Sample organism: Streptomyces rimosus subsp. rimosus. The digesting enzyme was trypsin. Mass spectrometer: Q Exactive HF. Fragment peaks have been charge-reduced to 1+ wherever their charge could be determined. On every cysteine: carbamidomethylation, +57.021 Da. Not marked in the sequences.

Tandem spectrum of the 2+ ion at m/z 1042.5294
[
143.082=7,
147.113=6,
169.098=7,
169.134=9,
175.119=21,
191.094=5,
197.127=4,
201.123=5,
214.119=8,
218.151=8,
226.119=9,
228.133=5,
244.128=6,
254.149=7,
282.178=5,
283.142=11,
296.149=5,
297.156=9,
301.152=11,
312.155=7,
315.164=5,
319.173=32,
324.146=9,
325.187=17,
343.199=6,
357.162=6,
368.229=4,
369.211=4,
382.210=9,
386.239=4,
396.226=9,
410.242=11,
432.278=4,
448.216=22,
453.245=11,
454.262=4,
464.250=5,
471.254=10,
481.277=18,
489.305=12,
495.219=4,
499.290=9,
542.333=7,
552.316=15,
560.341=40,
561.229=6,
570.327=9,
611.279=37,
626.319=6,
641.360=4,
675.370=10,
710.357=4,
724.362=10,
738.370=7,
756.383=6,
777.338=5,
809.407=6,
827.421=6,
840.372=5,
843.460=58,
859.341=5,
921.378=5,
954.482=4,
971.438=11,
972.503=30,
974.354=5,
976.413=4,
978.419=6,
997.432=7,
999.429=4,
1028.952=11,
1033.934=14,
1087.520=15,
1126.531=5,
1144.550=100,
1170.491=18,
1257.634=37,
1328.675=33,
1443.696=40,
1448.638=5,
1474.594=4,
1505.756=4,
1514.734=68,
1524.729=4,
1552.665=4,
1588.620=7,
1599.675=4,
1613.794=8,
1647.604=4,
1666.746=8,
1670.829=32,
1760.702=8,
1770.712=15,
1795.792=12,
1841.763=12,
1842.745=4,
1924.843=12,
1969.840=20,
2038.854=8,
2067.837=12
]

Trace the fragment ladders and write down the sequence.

At charge 2+, a precursor m/z of 1042.5294 gives a neutral mass of 2083.044 Da.

y series, read from the C-terminus, starting from water plus a proton (19.018):
y1 147.113: +128.095 = K
y2 218.151: +71.038 = A
y4 432.278: +214.127 = tentatively L/I + T, order unknown
y5 489.305: +57.027 = G
y6 560.341: +71.036 = A
y7 675.370: +115.029 = D
y9 843.460: +168.090 = tentatively A + P, order unknown
y10 972.503: +129.043 = E
y11 1087.520: +115.017 = D
y12 1144.550: +57.030 = G
y13 1257.634: +113.084 = L/I
y14 1328.675: +71.041 = A
y15 1443.696: +115.021 = D
y16 1514.734: +71.038 = A
y17 1613.794: +99.060 = V
y18 1670.829: +57.035 = G
From the last y ion to the whole peptide (MH+): 413.22 = a gap, left open

With a proton (1.007) as the starting point, the b ladder from the N-terminus reads:
b2 143.082: +142.075 = a gap consistent with A + A
b3 214.119: +71.037 = A
b4 301.152: +87.033 = S
b6 471.254: +170.102 = tentatively A + V, or G + L/I, order unknown
b7 570.327: +99.073 = V
b8 641.360: +71.033 = A
b9 756.383: +115.023 = D
b10 827.421: +71.038 = A
b 1524.729: +697.308 = a gap, left open

Between the cleavages of b 301.152 and y 1670.829, by the precursor mass: 113.08 = L/I

Combined: (142.075 Da)ASLGVADALGDE(168.090 Da)DAG(214.127 Da)AK. These steps give only the mass of each gap. L = Leu or Ile.

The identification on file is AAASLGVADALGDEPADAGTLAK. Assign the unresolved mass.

Gap 142.075 -> AA (142.074)
Gap 168.090 -> PA (168.090)
Gap 214.127 -> TL (214.132)
Peptide mass: 2083.043 Da (calculated).

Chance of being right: 0.99
Peak assignments: y(1) 147.11; y(2) 218.15; y(4) 432.28; y(5) 489.31; y(6) 560.34; y(7) 675.37; y(9) 843.46; y(10) 972.50; y(11) 1087.52; y(12) 1144.55; y(13) 1257.63; y(14) 1328.68; y(15) 1443.70; y(16) 1514.73; y(17) 1613.79; y(18) 1670.83; b(2) 143.08; b(3) 214.12; b(4) 301.15; b(6) 471.25; b(7) 570.33; b(8) 641.36; b(9) 756.38; b(10) 827.42; b(17) 1524.73; y(2)-17 201.12; y(6)-18 542.33; y(10)-18 954.48; y(12)-18 1126.53; b(4)-18 283.14; b(5)-18 396.23; b(6)-18 453.25; b(7)-18 552.32; b(9)-18 738.37; b(10)-18 809.41; int(PA) 169.10; int(GVA) 228.13; int(AASL) 343.20